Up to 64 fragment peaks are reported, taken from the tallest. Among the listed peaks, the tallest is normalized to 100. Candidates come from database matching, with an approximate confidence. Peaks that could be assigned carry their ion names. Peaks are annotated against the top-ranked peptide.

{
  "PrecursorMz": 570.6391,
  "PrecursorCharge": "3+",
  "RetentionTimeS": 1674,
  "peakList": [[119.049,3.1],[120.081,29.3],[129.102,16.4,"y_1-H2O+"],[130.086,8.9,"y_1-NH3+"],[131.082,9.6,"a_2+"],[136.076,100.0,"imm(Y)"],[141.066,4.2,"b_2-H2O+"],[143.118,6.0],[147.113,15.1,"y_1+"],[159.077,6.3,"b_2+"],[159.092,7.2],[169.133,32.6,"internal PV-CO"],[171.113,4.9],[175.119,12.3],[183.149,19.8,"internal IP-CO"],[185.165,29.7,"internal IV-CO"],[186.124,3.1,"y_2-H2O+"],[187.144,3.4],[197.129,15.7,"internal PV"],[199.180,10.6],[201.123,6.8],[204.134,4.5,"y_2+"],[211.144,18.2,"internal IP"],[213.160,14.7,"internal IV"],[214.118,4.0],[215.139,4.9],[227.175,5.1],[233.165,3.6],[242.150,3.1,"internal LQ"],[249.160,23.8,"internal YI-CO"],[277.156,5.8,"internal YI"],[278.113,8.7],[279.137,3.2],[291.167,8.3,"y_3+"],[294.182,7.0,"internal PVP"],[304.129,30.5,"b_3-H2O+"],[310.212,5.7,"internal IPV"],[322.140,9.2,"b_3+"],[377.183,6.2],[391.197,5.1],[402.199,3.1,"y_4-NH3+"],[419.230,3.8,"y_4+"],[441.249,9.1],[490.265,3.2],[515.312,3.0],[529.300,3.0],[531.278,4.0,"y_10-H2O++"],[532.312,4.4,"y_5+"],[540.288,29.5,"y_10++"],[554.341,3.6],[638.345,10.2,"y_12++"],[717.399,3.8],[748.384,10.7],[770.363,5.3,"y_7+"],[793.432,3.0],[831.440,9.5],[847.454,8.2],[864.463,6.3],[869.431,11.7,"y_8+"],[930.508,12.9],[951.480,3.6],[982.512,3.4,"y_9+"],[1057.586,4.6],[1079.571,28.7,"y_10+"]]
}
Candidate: GTYIPVPIVSELQSGK, carrying a sodium ion in place of a proton (+21.982 Da) at an undetermined site
Probability correct: 90%
Close rivals: none in contention
Protein's organism: Homo sapiens

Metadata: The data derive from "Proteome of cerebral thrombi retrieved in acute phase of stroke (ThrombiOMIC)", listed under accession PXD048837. This one is from Homo sapiens. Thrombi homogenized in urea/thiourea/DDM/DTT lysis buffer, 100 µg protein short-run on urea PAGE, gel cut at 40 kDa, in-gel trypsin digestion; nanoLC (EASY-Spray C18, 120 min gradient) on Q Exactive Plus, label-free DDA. The digestion used trypsin. Fragmentation | HCD.